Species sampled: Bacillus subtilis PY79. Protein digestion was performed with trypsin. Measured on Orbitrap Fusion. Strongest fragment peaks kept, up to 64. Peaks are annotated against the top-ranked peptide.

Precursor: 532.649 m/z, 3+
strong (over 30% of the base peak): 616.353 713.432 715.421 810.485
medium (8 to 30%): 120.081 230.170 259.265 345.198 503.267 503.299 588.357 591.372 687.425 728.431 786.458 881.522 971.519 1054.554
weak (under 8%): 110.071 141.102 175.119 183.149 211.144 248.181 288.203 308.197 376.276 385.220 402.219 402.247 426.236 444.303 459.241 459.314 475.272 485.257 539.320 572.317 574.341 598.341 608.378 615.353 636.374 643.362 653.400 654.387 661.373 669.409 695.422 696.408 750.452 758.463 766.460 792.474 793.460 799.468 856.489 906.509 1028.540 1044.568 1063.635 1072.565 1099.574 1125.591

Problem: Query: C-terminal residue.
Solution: R (arginine).

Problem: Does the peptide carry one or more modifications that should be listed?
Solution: Yes. Modification entry: a TMT 6/10/11-plex tag on the N-terminus and deamidation on N1.

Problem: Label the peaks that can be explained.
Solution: 175.119 = y1, 183.149 = internal PL-CO, 211.144 = internal PL, 230.170 = whole tag, 288.203 = y2, 308.197 = internal PPL, 345.198 = b1, 385.220 = y3-NH3, 402.219 = b2, 402.247 = y3, 426.236 = internal PLTN, 475.272 = a3, 485.257 = b3-H2O, 503.267 = b3, 503.299 = y4, 539.320 = internal PLTNL, 588.357 = a4, 598.341 = b4-H2O, 616.353 = b4, 636.374 = internal PPLTNL, 687.425 = a5, 695.422 = y6-H2O, 696.408 = y6-NH3, 713.432 = y6, 715.421 = b5, 758.463 = a6, 786.458 = b6, 792.474 = y7-H2O, 793.460 = y7-NH3, 810.485 = y7, 881.522 = y8

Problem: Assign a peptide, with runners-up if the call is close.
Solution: [TMT6plex]-N[Deamidated]GTLVAPPLTNLR
Confidence: 0.99

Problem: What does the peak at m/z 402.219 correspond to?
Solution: mz=402.219; ion=b2; description=the first 2 residues (NG), charge 1+

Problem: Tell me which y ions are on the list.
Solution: y1, y2, y3, y4, y6, y7 and y8.